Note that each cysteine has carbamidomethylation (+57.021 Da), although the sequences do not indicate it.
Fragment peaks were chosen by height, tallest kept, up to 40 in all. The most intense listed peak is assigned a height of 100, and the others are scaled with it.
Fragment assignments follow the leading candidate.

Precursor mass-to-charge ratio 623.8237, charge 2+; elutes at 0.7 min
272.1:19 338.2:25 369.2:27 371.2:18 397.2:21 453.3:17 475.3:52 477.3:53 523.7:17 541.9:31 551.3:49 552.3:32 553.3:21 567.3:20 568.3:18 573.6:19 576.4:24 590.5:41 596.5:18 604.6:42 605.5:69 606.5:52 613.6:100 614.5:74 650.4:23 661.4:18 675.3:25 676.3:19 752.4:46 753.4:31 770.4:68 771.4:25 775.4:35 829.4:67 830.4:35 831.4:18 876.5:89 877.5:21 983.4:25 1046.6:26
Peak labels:
ion	m/z
y4	477.3
y5	590.5
y6	661.4
y7	775.4
y8	876.5
y10	1046.6
b3	272.1
b4	371.2
b8	770.4
b8-H2O	752.4
b8 isotope	771.4
y8 isotope	877.5
Suggested sequence: AEAVTNAIMQAK
Estimated confidence: very strong
Other possibilities: n/a
Mods: none; Elemental formula: C52H91N15O18S; Monoisotopic mass: 1245.6387 Da; Precursor mass error: -4.7 ppm; Backbone bonds with an ion: 7 of 11; Precursor neutral mass: 1245.633 Da

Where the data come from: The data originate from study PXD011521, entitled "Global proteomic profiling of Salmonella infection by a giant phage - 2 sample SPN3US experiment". The protease used was trypsin. MS/MS acquired on LTQ Orbitrap Velos. Fragment tolerance: 0.5 m/z.